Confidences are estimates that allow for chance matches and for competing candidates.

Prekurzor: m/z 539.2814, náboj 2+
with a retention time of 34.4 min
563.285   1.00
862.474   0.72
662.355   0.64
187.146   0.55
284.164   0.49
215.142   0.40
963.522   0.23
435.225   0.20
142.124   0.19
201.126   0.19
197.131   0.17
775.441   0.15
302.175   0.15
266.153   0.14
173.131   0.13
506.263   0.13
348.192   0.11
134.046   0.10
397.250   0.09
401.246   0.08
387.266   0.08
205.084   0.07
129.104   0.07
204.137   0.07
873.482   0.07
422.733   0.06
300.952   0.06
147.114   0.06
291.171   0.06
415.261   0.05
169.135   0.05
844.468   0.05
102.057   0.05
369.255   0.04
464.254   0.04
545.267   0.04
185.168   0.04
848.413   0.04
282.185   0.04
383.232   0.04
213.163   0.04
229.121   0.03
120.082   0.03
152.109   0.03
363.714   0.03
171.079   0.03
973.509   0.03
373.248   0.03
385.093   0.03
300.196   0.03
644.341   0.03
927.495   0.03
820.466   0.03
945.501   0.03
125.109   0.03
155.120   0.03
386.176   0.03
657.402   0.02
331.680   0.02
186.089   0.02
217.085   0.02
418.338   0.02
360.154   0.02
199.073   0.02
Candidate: unidentified

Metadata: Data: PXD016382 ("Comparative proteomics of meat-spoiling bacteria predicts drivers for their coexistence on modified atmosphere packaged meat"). Experimental condition: material: bacterial cells; medium: meat simulation medium; time: exponential growth phase. Digestion was done with trypsin. Instrument and fragmentation method: Q Exactive HF-X, HCD.